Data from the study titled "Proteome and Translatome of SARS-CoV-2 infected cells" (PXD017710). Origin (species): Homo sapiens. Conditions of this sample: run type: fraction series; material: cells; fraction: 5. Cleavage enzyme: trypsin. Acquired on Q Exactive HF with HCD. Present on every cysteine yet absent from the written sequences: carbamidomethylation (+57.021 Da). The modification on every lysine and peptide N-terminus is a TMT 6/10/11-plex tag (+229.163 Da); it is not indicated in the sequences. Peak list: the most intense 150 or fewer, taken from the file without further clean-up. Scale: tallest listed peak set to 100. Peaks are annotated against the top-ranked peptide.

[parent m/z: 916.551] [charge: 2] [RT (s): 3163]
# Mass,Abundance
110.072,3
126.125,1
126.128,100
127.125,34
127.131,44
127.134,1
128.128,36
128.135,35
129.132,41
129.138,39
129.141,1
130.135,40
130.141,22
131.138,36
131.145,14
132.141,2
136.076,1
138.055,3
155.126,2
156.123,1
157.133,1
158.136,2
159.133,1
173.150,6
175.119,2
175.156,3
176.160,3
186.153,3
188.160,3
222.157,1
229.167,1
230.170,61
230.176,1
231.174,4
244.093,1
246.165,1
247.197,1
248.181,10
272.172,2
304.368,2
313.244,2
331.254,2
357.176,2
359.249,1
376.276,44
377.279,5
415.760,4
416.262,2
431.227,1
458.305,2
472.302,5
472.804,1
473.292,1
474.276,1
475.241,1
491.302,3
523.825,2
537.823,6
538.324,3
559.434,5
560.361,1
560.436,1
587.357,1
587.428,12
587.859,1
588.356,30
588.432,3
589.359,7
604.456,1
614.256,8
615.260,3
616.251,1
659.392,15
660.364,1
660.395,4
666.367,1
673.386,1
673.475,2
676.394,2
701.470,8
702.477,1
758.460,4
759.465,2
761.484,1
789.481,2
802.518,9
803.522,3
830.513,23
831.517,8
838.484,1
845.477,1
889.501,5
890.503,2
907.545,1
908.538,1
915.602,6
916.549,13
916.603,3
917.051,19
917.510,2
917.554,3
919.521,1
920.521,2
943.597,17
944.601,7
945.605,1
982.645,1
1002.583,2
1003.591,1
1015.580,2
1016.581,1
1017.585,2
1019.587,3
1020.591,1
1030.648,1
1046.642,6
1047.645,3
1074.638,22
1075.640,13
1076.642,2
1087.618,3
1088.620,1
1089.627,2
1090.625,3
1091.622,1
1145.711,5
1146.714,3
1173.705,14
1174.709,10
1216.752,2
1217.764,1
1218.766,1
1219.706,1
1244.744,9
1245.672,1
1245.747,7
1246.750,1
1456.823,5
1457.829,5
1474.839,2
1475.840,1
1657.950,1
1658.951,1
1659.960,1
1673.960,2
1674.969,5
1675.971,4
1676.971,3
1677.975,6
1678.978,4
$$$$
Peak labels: reporter at 126.125 | reporter at 126.128 | reporter at 127.125 | reporter at 127.131 | reporter at 127.134 | reporter at 128.128 | reporter at 128.135 | reporter at 129.132 | reporter at 129.138 | reporter at 129.141 | reporter at 130.135 | reporter at 130.141 | reporter at 131.138 | reporter at 131.145 | reporter M+1 at 132.141 | intact tag at 230.170 | intact tag M+1 at 231.174 | int(NE) at 244.093 | int(NEI) at 357.176 | y1-NH3 at 359.249 | y1 at 376.276 | y1 M+1 at 377.279 | y2-H2O at 473.292 | y2-NH3 at 474.276 | y2 at 491.302 | b5^2+ at 537.823 | b5^2+ M+1 at 538.324 | a1 at 559.434 | a1 M+1 at 560.436 | b6^2+ at 587.357 | b1 at 587.428 | b6^2+ M+1 at 587.859 | y3 at 588.356 | b1 M+1 at 588.432 | y3 M+1 at 589.359 | y4 at 659.392 | y4 M+1 at 660.395 | a2 at 673.475 | b2 at 701.470 | b2 M+1 at 702.477 | y5 at 758.460 | y5 M+1 at 759.465 | a3 at 802.518 | a3 M+1 at 803.522 | b3 at 830.513 | b3 M+1 at 831.517 | y6 at 889.501 | y6 M+1 at 890.503 | parent-H2O^2+ at 907.545 | a4 at 915.602 | parent^2+ at 916.549 | a4 M+1 at 916.603 | parent^2+ M+1 at 917.051 | parent^2+ M+2 at 917.554 | b4 at 943.597 | b4 M+1 at 944.601 | b4 M+2 at 945.605 | y7 at 1002.583 | y7 M+1 at 1003.591 | a5 at 1046.642 | a5 M+1 at 1047.645 | b5 at 1074.638 | b5 M+1 at 1075.640 | b5 M+2 at 1076.642 | a6 at 1145.711 | a6 M+1 at 1146.714 | b6 at 1173.705 | b6 M+1 at 1174.709 | a7 at 1216.752 | a7 M+1 at 1217.764 | a7 M+2 at 1218.766 | b7 at 1244.744 | y9 at 1245.672 | b7 M+1 at 1245.747 | b7 M+2 at 1246.750 | b9 at 1456.823 | b9 M+1 at 1457.829
Possible sequences:
- KNEIMVAPDK (firm)
Elemental formula: C73[13C]12H145N16[15N]3O22S; Explained intensity: 85%; Bond coverage: 9 of 9; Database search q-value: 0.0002; From protein: Dynein light chain roadblock-type 1 (DYNLRB1, Q9NP97); Protein's organism: Homo sapiens; Observed mass: 1831.087 Da; Order taken from the database: none